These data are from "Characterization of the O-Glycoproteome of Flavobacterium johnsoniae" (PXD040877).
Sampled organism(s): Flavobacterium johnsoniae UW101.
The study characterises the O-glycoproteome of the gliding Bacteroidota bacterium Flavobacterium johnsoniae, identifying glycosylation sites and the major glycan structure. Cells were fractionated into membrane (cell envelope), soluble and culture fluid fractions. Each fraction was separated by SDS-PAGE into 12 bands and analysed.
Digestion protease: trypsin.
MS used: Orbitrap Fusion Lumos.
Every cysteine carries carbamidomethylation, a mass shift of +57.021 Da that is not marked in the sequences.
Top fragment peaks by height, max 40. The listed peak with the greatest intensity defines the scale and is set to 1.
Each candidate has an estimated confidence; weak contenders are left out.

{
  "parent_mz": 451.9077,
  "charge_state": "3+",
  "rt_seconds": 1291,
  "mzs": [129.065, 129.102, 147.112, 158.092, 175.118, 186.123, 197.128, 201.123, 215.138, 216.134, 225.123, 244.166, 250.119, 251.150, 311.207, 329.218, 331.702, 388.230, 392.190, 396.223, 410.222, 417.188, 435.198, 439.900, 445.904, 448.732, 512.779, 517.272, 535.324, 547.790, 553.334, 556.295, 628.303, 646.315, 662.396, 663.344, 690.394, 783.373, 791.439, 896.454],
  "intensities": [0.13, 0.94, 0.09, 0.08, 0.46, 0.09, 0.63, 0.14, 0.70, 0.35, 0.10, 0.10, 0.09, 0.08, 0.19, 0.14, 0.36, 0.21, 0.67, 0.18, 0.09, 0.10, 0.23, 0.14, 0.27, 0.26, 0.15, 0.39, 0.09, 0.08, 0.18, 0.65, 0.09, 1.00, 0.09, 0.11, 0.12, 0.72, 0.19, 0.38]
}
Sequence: ELSKLHEENVR, 99%
Mods: none
Molecular formula: C57H96N18O20
Error: -2.6 ppm
Matched intensity: 67%
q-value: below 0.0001
Protein match: Ribosomal RNA small subunit methyltransferase I (rsmI, A5FMF1)
Location: 186-196
Residues whose order the peaks leave open: E1-L2, N9-V10
Peak labels:
- 175.118: y1
- 388.230: y3
- 517.272: y4
- 646.315: y5
- 783.373: y6
- 392.190: y6^2
- 896.454: y7
- 448.732: y7^2
- 512.779: y8^2
- 556.295: y9^2
- 158.092: y1-17
- 628.303: y5-18
- 225.123: b2-18
- 553.334: b5-18
- 690.394: b6-18
- 410.222: b7-18^2
- 215.138: a2
- 445.904: prec-18^3
- 201.123: int LS
- 216.134: int SK
- 251.150: int LH
- 311.207: int LSK-18
- 329.218: int LSK